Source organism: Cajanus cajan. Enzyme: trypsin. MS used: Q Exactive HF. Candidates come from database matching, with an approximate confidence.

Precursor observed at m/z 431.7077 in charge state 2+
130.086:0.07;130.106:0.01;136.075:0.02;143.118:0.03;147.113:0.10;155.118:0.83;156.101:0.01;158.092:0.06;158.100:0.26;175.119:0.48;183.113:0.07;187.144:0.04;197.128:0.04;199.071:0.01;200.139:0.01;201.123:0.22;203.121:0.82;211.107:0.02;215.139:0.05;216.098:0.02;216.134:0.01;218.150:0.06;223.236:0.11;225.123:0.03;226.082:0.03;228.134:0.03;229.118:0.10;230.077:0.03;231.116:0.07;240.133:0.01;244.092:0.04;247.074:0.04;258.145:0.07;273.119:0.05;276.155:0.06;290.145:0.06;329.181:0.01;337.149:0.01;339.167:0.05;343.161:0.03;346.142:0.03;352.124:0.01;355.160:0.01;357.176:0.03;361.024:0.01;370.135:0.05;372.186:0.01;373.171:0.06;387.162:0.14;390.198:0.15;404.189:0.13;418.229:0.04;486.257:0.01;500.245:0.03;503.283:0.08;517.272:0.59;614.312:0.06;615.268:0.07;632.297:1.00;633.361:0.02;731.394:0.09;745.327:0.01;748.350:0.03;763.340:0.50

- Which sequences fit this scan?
  VMDINDR
Estimated probability: 99%
Other candidates: -

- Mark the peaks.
  158.092 = y1-NH3, 175.119 = y1, 200.139 = internal IN-CO, 201.123 = internal DI-CO, 203.121 = a2, 228.134 = internal IN, 229.118 = internal DI, 230.077 = internal ND, 231.116 = b2, 247.074 = internal MD, 273.119 = y2-NH3, 290.145 = y2, 343.161 = internal DIN, 346.142 = b3, 373.171 = y6-H2O++, 387.162 = y3-NH3, 404.189 = y3, 500.245 = y4-NH3, 517.272 = y4, 615.268 = y5-NH3, 632.297 = y5, 745.327 = y6-H2O, 763.340 = y6